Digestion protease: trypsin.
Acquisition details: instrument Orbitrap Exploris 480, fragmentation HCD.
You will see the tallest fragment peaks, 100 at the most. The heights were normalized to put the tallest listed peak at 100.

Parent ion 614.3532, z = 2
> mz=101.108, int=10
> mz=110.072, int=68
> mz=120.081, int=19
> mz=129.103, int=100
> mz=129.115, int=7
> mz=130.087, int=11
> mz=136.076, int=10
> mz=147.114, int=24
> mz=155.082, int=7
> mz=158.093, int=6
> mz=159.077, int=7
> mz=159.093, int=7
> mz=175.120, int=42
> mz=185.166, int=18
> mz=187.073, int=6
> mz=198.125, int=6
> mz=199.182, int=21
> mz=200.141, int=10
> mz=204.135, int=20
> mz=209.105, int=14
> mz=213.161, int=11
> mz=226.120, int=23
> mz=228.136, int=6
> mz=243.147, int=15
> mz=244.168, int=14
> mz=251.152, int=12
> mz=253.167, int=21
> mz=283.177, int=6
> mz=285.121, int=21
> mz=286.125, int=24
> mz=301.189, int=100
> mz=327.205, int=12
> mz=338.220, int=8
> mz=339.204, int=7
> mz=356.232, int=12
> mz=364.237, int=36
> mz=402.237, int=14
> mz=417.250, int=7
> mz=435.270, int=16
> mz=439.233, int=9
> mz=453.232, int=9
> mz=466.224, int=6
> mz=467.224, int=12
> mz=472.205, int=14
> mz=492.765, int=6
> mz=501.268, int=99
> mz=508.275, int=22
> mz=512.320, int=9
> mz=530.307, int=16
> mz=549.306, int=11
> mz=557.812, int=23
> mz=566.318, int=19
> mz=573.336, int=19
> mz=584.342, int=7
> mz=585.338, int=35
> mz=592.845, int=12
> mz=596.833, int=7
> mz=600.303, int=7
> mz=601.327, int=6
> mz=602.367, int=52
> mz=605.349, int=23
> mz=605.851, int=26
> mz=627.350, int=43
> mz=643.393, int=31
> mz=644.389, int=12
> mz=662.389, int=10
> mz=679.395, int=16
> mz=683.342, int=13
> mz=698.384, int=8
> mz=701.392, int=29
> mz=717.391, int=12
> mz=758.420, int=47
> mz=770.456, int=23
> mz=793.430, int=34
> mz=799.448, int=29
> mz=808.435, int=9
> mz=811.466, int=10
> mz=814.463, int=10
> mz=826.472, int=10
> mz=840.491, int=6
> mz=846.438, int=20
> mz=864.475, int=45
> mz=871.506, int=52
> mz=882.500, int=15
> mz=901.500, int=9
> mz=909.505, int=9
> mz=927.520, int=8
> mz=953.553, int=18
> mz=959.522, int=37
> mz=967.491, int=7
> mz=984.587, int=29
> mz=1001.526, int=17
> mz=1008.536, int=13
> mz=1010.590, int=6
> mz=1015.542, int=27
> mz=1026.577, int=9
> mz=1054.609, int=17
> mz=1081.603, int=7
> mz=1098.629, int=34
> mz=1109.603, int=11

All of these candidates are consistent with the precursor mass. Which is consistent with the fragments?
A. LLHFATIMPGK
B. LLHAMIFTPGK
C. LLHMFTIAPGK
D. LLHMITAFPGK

Candidate B.

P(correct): 99%
Marked peaks: 101.108 = immonium K | 110.072 = immonium H | 120.081 = immonium F | 129.103 = y1-H2O+ | 130.087 = y1-NH3+ | 147.114 = y1+ | 199.182 = a2+ | 204.135 = y2+ | 283.177 = y3-H2O+ | 301.189 = y3+ | 364.237 = b3+ | 402.237 = y4+ | 435.270 = b4+ | 453.232 = int(LHAM) | 501.268 = y9++ | 549.306 = y5+ | 557.812 = y10++ | 566.318 = b5+ | 605.349 = prec-H2O++ | 605.851 = prec-H2O++ isotope | 644.389 = y6-H2O+ | 662.389 = y6+ | 679.395 = b6+ | 793.430 = y7+ | 826.472 = b7+ | 864.475 = y8+ | 909.505 = b8-H2O+ | 927.520 = b8+ | 1001.526 = y9+ | 1081.603 = b10+
Another precursor seems to contribute: LRIEDALAATR (2+, m/z 614.86): 175.120 = y1+ | 512.320 = b4+ | 602.367 = y6+ | 627.350 = b5+ | 698.384 = b6+ | 717.391 = y7+ | 811.466 = b7+ | 846.438 = y8+ | 953.553 = b9+ | 959.522 = y9+